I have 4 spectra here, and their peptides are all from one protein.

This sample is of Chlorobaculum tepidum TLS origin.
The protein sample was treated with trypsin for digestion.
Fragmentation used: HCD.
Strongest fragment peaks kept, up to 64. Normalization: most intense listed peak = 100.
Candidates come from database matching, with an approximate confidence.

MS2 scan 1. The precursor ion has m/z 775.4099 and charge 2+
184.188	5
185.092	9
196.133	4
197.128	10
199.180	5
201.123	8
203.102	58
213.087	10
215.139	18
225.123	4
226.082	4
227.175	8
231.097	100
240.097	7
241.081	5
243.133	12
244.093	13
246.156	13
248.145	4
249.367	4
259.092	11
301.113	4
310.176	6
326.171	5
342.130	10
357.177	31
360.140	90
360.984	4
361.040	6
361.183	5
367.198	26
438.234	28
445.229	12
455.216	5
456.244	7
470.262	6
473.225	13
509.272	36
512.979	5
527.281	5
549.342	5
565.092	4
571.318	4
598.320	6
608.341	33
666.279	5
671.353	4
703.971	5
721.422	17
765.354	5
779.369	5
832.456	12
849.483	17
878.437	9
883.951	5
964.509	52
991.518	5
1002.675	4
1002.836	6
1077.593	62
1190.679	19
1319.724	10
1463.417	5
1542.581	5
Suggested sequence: TEEIIDQIVAAGYK
Reliability: 99%
Identified fragments: 199.180 (internal II-CO), 203.102 (a2), 213.087 (b2-H2O), 215.139 (internal EI-CO), 225.123 (internal EI-H2O), 227.175 (internal II), 231.097 (b2), 241.081 (internal EE-H2O), 243.133 (internal EI), 244.093 (internal DQ), 259.092 (internal EE), 310.176 (y2), 342.130 (b3-H2O), 357.177 (internal IDQ), 360.140 (b3), 367.198 (y3), 438.234 (y4), 445.229 (a4), 455.216 (b4-H2O), 456.244 (internal DQIV), 470.262 (internal IIDQ), 473.225 (b4), 509.272 (y5), 608.341 (y6), 721.422 (y7), 832.456 (y8-NH3), 849.483 (y8), 964.509 (y9), 1077.593 (y10), 1190.679 (y11), 1319.724 (y12)

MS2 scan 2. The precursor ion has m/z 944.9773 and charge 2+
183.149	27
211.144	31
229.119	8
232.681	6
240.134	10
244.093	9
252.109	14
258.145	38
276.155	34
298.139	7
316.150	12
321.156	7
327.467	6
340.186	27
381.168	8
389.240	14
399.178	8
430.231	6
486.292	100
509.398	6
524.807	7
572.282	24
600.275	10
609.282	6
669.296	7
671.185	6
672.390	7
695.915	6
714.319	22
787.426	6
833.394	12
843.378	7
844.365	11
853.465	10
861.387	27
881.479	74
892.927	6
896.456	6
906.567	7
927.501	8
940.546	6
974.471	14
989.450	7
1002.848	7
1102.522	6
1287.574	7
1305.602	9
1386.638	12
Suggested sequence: LDSFHNFIQDSVPLEK
Reliability: 99%
Identified fragments: 183.149 (internal PL-CO), 211.144 (internal PL), 229.119 (b2), 244.093 (internal QD), 252.109 (internal HN), 258.145 (y2-H2O), 276.155 (y2), 298.139 (b3-H2O), 316.150 (b3), 340.186 (internal PLE), 389.240 (y3), 399.178 (internal FHN), 486.292 (y4), 572.282 (a5), 600.275 (b5), 609.282 (b10^2), 672.390 (y6), 714.319 (b6), 787.426 (y7), 833.394 (a7), 843.378 (b7-H2O), 844.365 (b7-NH3), 861.387 (b7), 974.471 (b8), 1102.522 (b9), 1287.574 (b11-NH3), 1386.638 (b12-NH3)

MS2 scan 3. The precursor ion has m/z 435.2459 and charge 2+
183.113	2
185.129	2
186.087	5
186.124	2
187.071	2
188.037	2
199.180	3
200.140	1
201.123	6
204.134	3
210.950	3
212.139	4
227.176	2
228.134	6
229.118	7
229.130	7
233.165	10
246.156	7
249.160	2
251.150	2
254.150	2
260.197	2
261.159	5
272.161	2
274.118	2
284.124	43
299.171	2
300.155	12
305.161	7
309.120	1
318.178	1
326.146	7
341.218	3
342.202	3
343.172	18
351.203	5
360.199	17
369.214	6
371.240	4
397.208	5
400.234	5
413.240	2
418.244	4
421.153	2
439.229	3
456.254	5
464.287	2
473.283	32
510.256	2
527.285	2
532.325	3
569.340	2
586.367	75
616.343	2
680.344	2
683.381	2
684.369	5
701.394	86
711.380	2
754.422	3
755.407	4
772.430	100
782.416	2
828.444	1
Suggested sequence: PADLINAR
Reliability: 99%
Identified fragments: 186.087 (internal NA), 187.071 (internal AD), 199.180 (internal LI-CO), 200.140 (internal IN-CO), 201.123 (internal DL-CO), 227.176 (internal LI), 228.134 (internal IN), 229.118 (internal DL), 229.130 (y2-NH3), 246.156 (y2), 284.124 (b3), 299.171 (internal INA), 300.155 (internal ADL), 341.218 (internal LIN), 342.202 (internal DLI), 343.172 (y3-NH3), 351.203 (y6^2), 360.199 (y3), 369.214 (a4), 397.208 (b4), 413.240 (internal ADLI), 456.254 (y4-NH3), 473.283 (y4), 569.340 (y5-NH3), 586.367 (y5), 683.381 (y6-H2O), 684.369 (y6-NH3), 701.394 (y6), 754.422 (y7-H2O), 755.407 (y7-NH3), 772.430 (y7)

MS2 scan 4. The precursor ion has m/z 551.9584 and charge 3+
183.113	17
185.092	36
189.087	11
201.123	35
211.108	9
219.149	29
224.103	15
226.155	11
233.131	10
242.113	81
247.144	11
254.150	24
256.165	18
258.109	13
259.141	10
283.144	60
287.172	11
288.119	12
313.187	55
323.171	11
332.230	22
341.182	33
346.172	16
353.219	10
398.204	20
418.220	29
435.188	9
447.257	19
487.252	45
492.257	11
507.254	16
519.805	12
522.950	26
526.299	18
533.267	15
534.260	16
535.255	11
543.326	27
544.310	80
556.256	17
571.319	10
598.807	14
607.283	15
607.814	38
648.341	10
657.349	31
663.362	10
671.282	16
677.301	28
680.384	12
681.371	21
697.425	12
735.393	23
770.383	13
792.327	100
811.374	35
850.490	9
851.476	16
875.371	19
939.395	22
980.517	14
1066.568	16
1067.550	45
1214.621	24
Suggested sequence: SPGVVFSEAVHPN(deam)GKK
Reliability: 98%
Identified fragments: 185.092 (b2), 224.103 (b3-H2O), 242.113 (b3), 254.150 (internal PGV), 256.165 (internal GVV), 288.119 (internal SEA), 313.187 (a4), 323.171 (b4-H2O), 332.230 (y3), 341.182 (b4), 353.219 (internal PGVV), 398.204 (internal PN(deam)GK), 435.188 (internal FSEA), 447.257 (y4), 522.950 (y15^3), 544.310 (y5), 598.807 (y11-H2O^2), 607.814 (y11^2), 648.341 (y12-H2O^2), 657.349 (y12^2), 681.371 (y6), 735.393 (y14^2), 851.476 (y8), 980.517 (y9), 1067.550 (y10), 1214.621 (y11)

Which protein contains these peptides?
DNA-directed RNA polymerase subunit beta (rpoB, Q8KG15).

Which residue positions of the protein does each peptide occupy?
LDSFHNFIQDSVPLEK (31-46), SPGVVFSEAVHPNGKK (154-169), TEEIIDQIVAAGYK (267-280), PADLINAR (477-484).

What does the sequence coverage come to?
Of the 1303 residues in the protein, the peptides cover 54, or 4%.